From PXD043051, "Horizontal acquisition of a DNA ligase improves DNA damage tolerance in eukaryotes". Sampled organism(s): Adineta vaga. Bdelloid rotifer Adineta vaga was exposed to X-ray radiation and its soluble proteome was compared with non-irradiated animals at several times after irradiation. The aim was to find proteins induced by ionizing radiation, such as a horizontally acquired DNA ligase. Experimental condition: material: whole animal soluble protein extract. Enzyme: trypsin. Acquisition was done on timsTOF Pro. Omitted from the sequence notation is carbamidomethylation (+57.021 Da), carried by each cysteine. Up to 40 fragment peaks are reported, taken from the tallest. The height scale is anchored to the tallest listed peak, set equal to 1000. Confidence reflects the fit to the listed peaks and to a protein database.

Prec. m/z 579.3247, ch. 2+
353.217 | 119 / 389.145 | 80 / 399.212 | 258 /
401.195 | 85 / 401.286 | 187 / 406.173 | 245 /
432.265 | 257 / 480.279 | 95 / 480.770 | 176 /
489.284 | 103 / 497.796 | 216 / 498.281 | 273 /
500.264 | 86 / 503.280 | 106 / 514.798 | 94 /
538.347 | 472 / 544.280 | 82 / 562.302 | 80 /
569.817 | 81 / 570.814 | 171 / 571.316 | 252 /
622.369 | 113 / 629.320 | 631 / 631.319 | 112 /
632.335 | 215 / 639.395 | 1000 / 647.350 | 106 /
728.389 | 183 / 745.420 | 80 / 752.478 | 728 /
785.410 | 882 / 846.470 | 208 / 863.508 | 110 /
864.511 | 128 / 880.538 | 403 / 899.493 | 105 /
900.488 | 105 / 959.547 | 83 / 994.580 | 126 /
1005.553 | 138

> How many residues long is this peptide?
9 residues long.

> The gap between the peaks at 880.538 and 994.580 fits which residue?
The two peaks differ by 114.042; this matches asparagine (N), residue mass 114.043.

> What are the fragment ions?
{"b3-NH3": 389.15, "y3": 401.29, "b3": 406.17, "y8-NH3 2+": 489.28, "y8 2+": 497.80, "y4": 538.35, "parent-NH3 2+": 570.81, "y5-NH3": 622.37, "y5": 639.40, "y6": 752.48, "y7-NH3": 863.51, "y7": 880.54, "y8": 994.58}

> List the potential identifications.
  YNQLTHIIR (prob. 99%)
Likely co-fragmented peptide: GAGWGVMVSHR/2 at m/z 578.79, with y3 399.21, y4 498.28, y5 629.32, y6 728.39, y7 785.41